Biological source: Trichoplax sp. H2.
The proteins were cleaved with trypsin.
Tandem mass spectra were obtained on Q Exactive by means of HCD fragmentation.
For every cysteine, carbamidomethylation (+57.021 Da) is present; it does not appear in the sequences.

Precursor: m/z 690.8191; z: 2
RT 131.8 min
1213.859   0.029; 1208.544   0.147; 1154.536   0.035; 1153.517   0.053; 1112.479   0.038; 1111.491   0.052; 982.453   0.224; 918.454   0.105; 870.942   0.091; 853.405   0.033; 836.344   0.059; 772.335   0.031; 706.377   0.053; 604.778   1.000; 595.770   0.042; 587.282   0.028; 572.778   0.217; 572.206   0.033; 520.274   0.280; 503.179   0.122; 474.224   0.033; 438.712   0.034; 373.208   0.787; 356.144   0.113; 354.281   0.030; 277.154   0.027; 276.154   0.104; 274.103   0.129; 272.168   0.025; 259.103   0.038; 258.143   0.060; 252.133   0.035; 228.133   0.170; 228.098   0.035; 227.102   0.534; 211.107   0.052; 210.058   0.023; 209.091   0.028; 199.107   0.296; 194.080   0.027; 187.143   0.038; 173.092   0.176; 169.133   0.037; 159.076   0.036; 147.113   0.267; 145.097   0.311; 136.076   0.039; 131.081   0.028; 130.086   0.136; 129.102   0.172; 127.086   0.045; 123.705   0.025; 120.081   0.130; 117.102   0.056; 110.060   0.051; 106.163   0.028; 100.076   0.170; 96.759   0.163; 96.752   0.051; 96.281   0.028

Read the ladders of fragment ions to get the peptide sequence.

The neutral mass of the precursor (m/z 690.8191, 2+) is 1379.624 Da.

y ions read from the C-terminal end; the starting point is water plus a proton (19.018):
y1 147.113: +128.095 = K
y2 276.154: +129.041 = E
y3 373.208: +97.054 = P
y4 520.274: +147.066 = F
y6 706.377: +186.103 = possibly S + V
y7 853.405: +147.028 = M(+15.99)
y8 982.453: +129.048 = E
y9 1111.491: +129.038 = E
y10 1208.544: +97.053 = P
Step from the last y ion to MH+: 172.09 = possibly A + T

Putting the steps together: (172.09 Da)PEEM(+15.99)(186.103 Da)FPEK. This is not a full sequence.

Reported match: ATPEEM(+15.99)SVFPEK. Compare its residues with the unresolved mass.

172.09 = AT (calculated 172.085)
186.103 = SV (calculated 186.100)
The peptide's calculated mass is 1379.628 Da.

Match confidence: 99%
Peak identities: 120.081 [imm. F], 129.102 [y1-H2O], 130.086 [y1-NH3], 145.097 [a2], 147.113 [y1], 173.092 [b2], 199.107 [int TP], 209.091 [int PE-H2O], 227.102 [int PE], 252.133 [b3-H2O], 258.143 [y2-H2O], 276.154 [y2], 356.144 [int PEE], 373.208 [y3], 503.179 [int PEEM(+15.99)], 520.274 [y4], 572.778 [y10-CH4SO++], 595.770 [y10-H2O++], 604.778 [y10++], 706.377 [y6], 853.405 [y7], 918.454 [y8-CH4SO], 982.453 [y8], 1111.491 [y9], 1208.544 [y10]